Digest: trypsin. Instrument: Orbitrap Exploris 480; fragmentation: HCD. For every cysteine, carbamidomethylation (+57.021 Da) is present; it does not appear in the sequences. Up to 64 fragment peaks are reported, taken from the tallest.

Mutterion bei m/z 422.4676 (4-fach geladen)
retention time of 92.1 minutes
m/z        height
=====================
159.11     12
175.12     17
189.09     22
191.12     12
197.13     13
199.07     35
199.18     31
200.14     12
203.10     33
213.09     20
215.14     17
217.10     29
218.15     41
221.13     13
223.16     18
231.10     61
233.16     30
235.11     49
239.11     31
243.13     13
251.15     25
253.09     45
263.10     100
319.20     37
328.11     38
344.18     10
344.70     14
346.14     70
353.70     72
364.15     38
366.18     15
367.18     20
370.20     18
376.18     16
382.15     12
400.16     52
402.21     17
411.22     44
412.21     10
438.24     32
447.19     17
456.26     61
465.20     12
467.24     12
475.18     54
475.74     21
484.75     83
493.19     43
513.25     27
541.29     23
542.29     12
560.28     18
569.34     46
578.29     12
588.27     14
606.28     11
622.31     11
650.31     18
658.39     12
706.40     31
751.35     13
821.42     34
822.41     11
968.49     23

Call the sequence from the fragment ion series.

From precursor m/z 422.4676 and charge 4+, the neutral mass comes to 1685.841 Da.

y ladder as read from the C-terminus, with water plus a proton (19.018) as the base:
y2 218.15: +199.13 = a gap that fits A + K (order open)
y3 319.20: +101.05 = T
y4 456.26: +137.06 = H
y5 569.34: +113.08 = L/I
y6 706.40: +137.06 = H
y7 821.42: +115.02 = D
y8 968.49: +147.07 = F
From the final y ion to the whole peptide (MH+): 718.36 = a gap (residues unknown)

Here is the b series, read from the N-terminus and starting from a proton (1.007):
b2 263.10: +262.09 = a gap that fits D + F, or M + M (order open)
b3 364.15: +101.05 = T
b4 493.19: +129.04 = E
b5 606.28: +113.09 = L/I

b 606.28 plus y 968.49 differs from the neutral mass plus two protons by 113.09 = L/I

Sequence with mass gaps: <262.09>TELLFDHLHT<199.13>. Leu and Ile weigh the same, so both are written L.

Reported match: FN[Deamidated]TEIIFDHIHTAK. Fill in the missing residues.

262.09 = FN[Deamidated] (calculated 262.095)
199.13 = AK (calculated 199.132)
The peptide's calculated mass is 1685.841 Da.

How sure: 95%
Peak annotations: 263.10 (b2) | 484.75 (y8 2+) | 353.70 (y6 2+) | 346.14 (b3-H2O) | 456.26 (y4) | 231.10 (internal TE) | 475.18 (b4-H2O) | 400.16 (internal FDH) | 235.11 (a2) | 569.34 (y5) | 253.09 (internal DH) | 411.22 (y7 2+) | 493.19 (b4) | 218.15 (y2) | 364.15 (b3) | 319.20 (y3) | 821.42 (y7) | 203.10 (internal TE-CO) | 438.24 (y4-H2O) | 239.11 (internal HT) | 706.40 (y6) | 513.25 (internal IFDH) | 251.15 (internal HI) | 541.29 (y9 2+) | 968.49 (y8) | 475.74 (y8-H2O 2+) | 213.09 (internal TE-H2O) | 223.16 (internal HI-CO) | 402.21 (y7-H2O 2+) | 215.14 (internal EI-CO) | 366.18 (internal DHI) | 588.27 (b5-H2O) | 344.70 (y6-H2O 2+) | 243.13 (internal EI) | 465.20 (a4) | 200.14 (y2-H2O) | 606.28 (b5) | 344.18 (internal TEI)